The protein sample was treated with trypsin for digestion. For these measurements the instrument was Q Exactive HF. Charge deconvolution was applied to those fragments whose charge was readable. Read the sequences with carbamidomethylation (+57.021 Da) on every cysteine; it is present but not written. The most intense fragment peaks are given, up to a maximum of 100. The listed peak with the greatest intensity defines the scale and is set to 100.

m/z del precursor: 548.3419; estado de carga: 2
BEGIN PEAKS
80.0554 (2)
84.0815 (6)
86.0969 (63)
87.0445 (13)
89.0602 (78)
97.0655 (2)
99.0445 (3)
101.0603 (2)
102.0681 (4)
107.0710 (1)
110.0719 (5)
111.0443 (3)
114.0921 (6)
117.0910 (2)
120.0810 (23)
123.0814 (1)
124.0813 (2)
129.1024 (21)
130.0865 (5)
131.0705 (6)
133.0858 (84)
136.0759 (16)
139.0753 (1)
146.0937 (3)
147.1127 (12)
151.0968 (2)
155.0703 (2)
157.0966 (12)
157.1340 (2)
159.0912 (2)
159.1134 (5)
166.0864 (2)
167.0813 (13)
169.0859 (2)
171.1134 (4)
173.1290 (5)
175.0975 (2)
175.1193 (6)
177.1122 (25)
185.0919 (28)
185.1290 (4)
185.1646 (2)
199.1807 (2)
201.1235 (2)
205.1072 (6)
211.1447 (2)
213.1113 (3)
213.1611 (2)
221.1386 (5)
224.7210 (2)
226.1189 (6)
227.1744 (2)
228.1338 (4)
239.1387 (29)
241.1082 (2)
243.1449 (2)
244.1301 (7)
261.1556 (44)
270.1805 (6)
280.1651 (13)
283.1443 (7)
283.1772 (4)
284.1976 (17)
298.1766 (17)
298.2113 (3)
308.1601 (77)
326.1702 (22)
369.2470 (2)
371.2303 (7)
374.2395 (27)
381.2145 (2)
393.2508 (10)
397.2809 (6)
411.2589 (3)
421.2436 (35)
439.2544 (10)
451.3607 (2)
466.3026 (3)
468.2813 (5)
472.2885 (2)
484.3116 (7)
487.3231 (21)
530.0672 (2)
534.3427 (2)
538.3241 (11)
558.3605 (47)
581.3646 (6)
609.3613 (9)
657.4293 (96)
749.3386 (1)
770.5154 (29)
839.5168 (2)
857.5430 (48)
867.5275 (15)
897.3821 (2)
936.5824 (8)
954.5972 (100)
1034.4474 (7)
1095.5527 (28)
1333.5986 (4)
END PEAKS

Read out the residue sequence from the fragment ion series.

Precursor m/z 548.3419, charge 2+, neutral mass 1094.669 Da.

y series, read from the C-terminus, beginning at water plus a proton (19.018):
y1 147.1127: +128.0949 = K
y2 261.1556: +114.0429 = N
y3 374.2395: +113.0839 = L/I
y4 487.3231: +113.0836 = L/I
y5 558.3605: +71.0374 = A
y6 657.4293: +99.0688 = V
y7 770.5154: +113.0861 = L/I
y8 857.5430: +87.0276 = S
y9 954.5972: +97.0542 = P
From the end of the y ladder to the whole peptide (MH+): 141.08 = L/I with the terminal +27.99

Reading from the N-terminal end, the b series starts at a proton (1.007):
b(n) 239.1387: +238.1314 = an unresolved gap
b(n) 326.1702: +87.0315 = S
b(n) 439.2544: +113.0842 = L/I
b(n) 538.3241: +99.0697 = V
b(n) 609.3613: +71.0372 = A

The sequence assigned to this spectrum is [Formyl]-IPSIVALINK, and its computed mass is 1094.670 Da. The ladders do not distinguish L from I.

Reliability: probable, 90%
Fragment ions: 954.5972 = y9, 657.4293 = y6, 308.1601 = b3-H2O, 86.0969 = L/I immonium, 857.5430 = y8, 558.3605 = y5, 261.1556 = y2, 421.2436 = b4-H2O, 770.5154 = y7, 239.1387 = b2, 185.0919 = internal PS, 374.2395 = y3, 326.1702 = b3, 487.3231 = y4, 129.1024 = y1-H2O, 284.1976 = internal IVA, 298.1766 = a3, 167.0813 = internal PS-H2O, 157.0966 = internal PS-CO, 147.1127 = y1, 538.3241 = b5, 439.2544 = b4, 609.3613 = b6, 936.5824 = y9-H2O, 244.1301 = y2-NH3, 371.2303 = internal SIVA, 114.0921 = a1, 84.0815 = K-NH3 immonium, 397.2809 = internal IVAL, 581.3646 = a6, 468.2813 = internal PSIVA, 130.0865 = y1-NH3, 173.1290 = internal SI-CO, 185.1290 = internal AL, 171.1134 = internal VA, 228.1338 = internal IN, 298.2113 = internal ALI, 411.2589 = a4, 199.1807 = internal LI-CO, 201.1235 = internal SI, 157.1340 = internal AL-CO, 243.1449 = y2-H2O, 185.1646 = internal IV-CO, 211.1447 = a2, 213.1611 = internal IV, 227.1744 = internal LI